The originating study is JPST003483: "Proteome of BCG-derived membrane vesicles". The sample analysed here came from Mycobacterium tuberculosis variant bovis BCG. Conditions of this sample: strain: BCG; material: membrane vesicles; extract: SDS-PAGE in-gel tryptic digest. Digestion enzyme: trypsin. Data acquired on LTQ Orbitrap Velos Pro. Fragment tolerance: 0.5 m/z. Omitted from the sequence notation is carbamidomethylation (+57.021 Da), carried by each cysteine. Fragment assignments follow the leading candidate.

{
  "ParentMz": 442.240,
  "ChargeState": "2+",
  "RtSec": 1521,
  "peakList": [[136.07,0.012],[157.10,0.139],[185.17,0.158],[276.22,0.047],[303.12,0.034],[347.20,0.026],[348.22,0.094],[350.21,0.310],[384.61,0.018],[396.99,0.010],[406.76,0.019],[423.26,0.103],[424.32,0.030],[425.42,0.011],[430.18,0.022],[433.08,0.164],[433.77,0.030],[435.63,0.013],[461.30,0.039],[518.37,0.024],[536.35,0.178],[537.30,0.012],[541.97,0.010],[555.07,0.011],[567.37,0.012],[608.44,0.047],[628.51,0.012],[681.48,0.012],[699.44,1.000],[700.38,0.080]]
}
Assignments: {"276.22": "y2", "423.26": "y3", "536.35": "y4", "699.44": "y5", "350.21": "y5^2", "185.17": "b2", "348.22": "b3", "461.30": "b4", "608.44": "b5", "518.37": "y4-18", "157.10": "a2 or y1-18", "433.08": "parent-18^2", "424.32": "y3+i", "537.30": "y4+i", "700.38": "y5+i"}
First choice: AIYLM[Oxidation]TR
Confidence in the match: firm, 99%
Mods: oxidation on M5
Bond coverage: 4 of 6
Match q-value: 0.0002
Order taken from the database: A1-I2, T6-R7